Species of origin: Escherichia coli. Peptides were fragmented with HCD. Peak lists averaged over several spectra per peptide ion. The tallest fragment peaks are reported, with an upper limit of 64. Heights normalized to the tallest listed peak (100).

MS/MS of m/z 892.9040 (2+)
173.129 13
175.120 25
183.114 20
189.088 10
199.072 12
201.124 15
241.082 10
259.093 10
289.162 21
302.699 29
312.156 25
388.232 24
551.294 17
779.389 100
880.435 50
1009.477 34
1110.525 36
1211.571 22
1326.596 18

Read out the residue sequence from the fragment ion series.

The precursor ion (m/z 892.9040, charge 2+) has a neutral mass of 1783.793 Da.

Start at 19.018 (water plus a proton) and follow the y series from the C-terminus:
y1 175.120: +156.102 = R
y2 289.162: +114.042 = N
y3 388.232: +99.070 = V
y4 551.294: +163.062 = Y
y6 779.389: +228.095 = a mass that would fit D + L/I, or E + V, or M + P, or N + N
y7 880.435: +101.046 = T
y8 1009.477: +129.042 = E
y9 1110.525: +101.048 = T
y10 1211.571: +101.046 = T
y11 1326.596: +115.025 = D
Last y ion to whole peptide (MH+): 458.20 = a gap of unknown composition

That gives <458.20>DTTET<228.095>YVNR; these steps do not settle the rest.

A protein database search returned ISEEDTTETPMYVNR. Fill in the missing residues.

458.20 Da is ISEE, whose residues add up to 458.201.
228.095 Da is PM, whose residues add up to 228.093.
Total: 1783.793 Da calculated, 1783.793 Da from the precursor.

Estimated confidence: 0.99
Assigned peaks:
175.120  y1
289.162  y2
388.232  y3
551.294  y4
779.389  y6
880.435  y7
1009.477  y8
1110.525  y9
1211.571  y10
1326.596  y11
201.124  b2
183.114  b2-H2O
312.156  b3-H2O
173.129  a2
241.082  int(EE-H2O)
259.093  int(EE)